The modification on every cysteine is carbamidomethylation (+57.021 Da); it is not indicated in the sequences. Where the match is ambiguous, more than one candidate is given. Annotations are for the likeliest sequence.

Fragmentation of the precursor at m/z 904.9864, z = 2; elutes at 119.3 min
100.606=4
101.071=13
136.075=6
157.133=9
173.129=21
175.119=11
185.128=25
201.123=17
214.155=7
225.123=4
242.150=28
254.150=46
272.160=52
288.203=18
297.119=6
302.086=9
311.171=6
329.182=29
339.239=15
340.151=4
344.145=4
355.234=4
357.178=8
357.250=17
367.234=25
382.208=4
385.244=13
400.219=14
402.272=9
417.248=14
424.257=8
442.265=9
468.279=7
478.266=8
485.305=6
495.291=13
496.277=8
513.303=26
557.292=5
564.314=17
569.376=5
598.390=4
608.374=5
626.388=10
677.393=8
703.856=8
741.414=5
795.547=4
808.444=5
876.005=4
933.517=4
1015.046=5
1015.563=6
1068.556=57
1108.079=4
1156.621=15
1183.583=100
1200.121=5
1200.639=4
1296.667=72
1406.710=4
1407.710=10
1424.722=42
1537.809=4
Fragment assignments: 175.119 = y_1 +R, 288.203 = y_2 +L, 417.248 = y_3 +E, 564.314 = y_4 +F, 677.393 = y_5 +L, 808.444 = y_6 +M, 1068.556 = y_8 +YP, 1183.583 = y_9 +D, 1296.667 = y_10 +I, 1424.722 = y_11 +Q, 1537.809 = y_12 +L, 185.128 = b_2 +LA, 272.160 = b_3 +S, 385.244 = b_4 +L, 513.303 = b_5 +Q, 626.388 = b_6 +I, 741.414 = b_7 +D, 400.219 = y_3-NH3, 1406.710 = y_11-H2O, 1407.710 = y_11-NH3, 703.856 = y_11-H2O^2, 254.150 = b_3-H2O, 367.234 = b_4-H2O, 495.291 = b_5-H2O, 496.277 = b_5-NH3, 608.374 = b_6-H2O, 157.133 = a_2, 357.250 = a_4, 485.305 = a_5, 598.390 = a_6, 173.129 = int(SL-CO), 201.123 = int(SL), 214.155 = int(LQ-CO), 242.150 = int(LQ), 311.171 = int(SLQ-H2O), 329.182 = int(SLQ), 355.234 = int(LQI), 357.178 = int(QID), 442.265 = int(SLQI), 101.071 = Q immonium, 136.075 = Y immonium
Potential peptides:
- LASLQIDYPMLFELR (0.99)
Monoisotopic mass: 1807.9542 Da | Error: +2.2 ppm | Precursor neutral mass: 1807.958 Da | Residues the ladder does not order: L1-A2, Y8-P9

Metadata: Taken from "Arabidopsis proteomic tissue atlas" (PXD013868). Sample: Arabidopsis thaliana. Sample details: strain: Columbia-0; genotype: wild type. The digesting enzyme was trypsin. How were the spectra acquired? On Q Exactive HF, using HCD.